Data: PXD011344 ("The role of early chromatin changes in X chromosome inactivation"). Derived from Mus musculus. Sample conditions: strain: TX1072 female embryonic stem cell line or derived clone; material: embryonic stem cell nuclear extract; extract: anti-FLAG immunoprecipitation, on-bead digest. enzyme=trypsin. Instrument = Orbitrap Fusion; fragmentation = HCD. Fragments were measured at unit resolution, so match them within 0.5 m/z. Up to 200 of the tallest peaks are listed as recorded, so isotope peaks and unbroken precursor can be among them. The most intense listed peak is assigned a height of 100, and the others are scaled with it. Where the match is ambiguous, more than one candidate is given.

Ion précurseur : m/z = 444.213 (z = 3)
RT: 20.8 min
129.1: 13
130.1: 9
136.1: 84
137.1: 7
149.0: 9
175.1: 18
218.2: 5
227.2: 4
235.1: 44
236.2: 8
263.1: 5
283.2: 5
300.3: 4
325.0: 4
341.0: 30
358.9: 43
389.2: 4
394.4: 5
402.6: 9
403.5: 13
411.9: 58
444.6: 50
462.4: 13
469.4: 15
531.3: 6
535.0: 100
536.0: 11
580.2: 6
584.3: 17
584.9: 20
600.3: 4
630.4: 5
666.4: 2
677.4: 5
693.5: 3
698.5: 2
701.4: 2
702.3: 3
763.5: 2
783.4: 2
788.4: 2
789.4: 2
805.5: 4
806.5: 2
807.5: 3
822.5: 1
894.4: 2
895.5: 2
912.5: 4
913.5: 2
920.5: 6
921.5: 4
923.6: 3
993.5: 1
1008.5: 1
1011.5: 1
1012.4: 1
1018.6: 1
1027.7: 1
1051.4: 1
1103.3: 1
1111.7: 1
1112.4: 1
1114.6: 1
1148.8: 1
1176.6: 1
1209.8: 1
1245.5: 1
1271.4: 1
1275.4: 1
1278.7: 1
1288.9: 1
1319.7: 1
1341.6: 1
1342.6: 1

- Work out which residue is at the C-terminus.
  Arginine (R)

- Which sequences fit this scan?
  YVMDQEFSRR 0.99

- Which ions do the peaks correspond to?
  136.1	imm. Y
175.1	y1
235.1	a2
263.1	b2
283.2	y4²⁺
394.4	b3
402.6	y6-H2O²⁺
411.9	y6²⁺
469.4	y7²⁺
535.0	y8²⁺
584.3	y9²⁺
677.4	y5-NH3
805.5	y6-NH3
806.5	y6-NH3+i
822.5	y6
895.5	b7-H2O
920.5	y7-NH3
921.5	y7-NH3+i

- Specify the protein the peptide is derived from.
  Disks large homolog 5 (Dlg5, E9Q9R9), residues 1658 to 1667.